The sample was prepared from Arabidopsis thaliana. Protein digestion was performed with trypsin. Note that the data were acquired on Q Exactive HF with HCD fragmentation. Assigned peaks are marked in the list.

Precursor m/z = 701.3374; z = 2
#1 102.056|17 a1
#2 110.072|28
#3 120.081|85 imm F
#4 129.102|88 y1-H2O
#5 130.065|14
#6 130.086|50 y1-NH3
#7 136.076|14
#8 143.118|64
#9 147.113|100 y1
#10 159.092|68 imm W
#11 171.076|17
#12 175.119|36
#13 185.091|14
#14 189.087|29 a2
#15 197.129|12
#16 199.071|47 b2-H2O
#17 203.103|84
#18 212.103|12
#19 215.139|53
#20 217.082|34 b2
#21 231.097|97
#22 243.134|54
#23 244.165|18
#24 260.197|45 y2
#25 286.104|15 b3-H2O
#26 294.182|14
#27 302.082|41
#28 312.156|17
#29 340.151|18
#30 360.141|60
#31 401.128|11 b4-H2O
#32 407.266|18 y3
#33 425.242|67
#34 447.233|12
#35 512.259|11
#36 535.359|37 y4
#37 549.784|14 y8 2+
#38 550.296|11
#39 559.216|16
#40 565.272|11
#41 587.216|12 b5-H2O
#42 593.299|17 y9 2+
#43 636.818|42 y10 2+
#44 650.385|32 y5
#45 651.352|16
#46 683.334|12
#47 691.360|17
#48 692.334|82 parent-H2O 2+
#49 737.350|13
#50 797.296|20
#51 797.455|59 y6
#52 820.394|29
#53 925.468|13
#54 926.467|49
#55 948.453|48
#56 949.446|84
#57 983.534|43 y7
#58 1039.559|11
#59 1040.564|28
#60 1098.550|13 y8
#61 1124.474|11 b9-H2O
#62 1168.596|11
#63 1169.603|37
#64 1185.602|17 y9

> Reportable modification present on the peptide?
The answer is no.

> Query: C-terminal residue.
It is lysine (K).

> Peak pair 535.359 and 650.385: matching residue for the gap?
The gap is 115.026, which matches aspartate (D), residue mass 115.027.

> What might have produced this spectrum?
ESSDWFDKFLK
Probability: 99%

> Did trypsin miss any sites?
n = 1; after K8.

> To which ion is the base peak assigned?
The annotation at m/z 147.113 is y1, which stands for the last residue (K), charge 1+.